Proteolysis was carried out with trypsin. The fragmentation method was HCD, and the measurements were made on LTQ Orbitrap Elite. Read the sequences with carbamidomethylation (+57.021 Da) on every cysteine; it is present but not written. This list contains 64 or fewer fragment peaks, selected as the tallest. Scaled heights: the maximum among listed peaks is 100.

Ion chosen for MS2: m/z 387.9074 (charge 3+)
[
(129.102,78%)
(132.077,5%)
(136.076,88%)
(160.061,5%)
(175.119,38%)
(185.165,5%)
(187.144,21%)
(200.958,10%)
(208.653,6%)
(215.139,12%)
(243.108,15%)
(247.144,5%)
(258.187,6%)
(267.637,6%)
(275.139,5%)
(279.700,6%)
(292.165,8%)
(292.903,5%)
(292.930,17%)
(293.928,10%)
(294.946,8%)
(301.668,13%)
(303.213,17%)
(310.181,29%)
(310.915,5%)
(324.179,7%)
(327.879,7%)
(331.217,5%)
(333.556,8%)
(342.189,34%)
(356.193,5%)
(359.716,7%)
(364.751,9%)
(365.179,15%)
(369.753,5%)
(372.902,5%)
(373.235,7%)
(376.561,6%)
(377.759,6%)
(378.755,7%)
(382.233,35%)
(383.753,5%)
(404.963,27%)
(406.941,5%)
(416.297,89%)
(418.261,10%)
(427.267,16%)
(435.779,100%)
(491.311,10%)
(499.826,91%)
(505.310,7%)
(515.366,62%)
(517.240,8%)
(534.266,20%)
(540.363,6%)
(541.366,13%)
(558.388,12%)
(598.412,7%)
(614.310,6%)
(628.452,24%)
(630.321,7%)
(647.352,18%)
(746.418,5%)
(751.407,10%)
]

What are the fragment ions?
y1	175.119
y2	303.213
y3	416.297
y3(2+)	208.653
y4	515.366
y4(2+)	258.187
y5	628.452
y6(2+)	378.755
y7(2+)	435.779
y8(2+)	499.826
y8(3+)	333.556
b2	292.165
b4	534.266
b4(2+)	267.637
b5	647.352
b5(2+)	324.179
b6	746.418
y7-NH3(2+)	427.267
y8-NH3(2+)	491.311
b2-NH3	275.139
b4-NH3	517.240
b5-NH3	630.321
precursor-NH3(3+)	382.233
int NQ	243.108
int NQL	356.193
imm(Y)	136.076

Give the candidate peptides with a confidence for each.
YKNQLVLKR (99%)